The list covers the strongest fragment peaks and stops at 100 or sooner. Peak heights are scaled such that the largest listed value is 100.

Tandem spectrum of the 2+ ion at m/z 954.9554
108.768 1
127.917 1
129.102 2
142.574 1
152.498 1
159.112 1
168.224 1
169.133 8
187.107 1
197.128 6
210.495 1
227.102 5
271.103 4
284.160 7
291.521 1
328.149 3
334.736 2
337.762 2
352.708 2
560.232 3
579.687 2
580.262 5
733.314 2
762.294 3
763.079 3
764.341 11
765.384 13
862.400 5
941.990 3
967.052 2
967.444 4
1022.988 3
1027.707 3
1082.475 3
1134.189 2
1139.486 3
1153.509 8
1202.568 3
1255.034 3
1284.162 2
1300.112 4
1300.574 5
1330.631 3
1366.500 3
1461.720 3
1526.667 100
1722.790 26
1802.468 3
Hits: {"SVPVPEFADSDPANIVHD": "99%"}
PTMs: none; Calculated monoisotopic mass: 1907.8901 Da; Mass error: +3.2 ppm; Share of listed intensity explained: 70%; Backbone bonds with an ion: 9 of 17; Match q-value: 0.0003; Source protein: Integral membrane protein 2B (ITM2B, Q3T0P7); Organism: Bos taurus; Observed mass: 1907.896 Da
Fragment ions: 159.112 (a2), 169.133 (VP-CO internal), 187.107 (b2), 197.128 (VP internal), 227.102 (PE internal), 271.103 (y2), 284.160 (b3), 560.232 (PEFAD internal), 765.384 (y7), 862.400 (y8-H2O), 967.444 (y9), 1082.475 (y10), 1153.509 (y11), 1300.574 (y12), 1526.667 (y14), 1722.790 (y16)

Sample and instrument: Sampled organism(s): Bos taurus. Prep note: protease digestion skipped.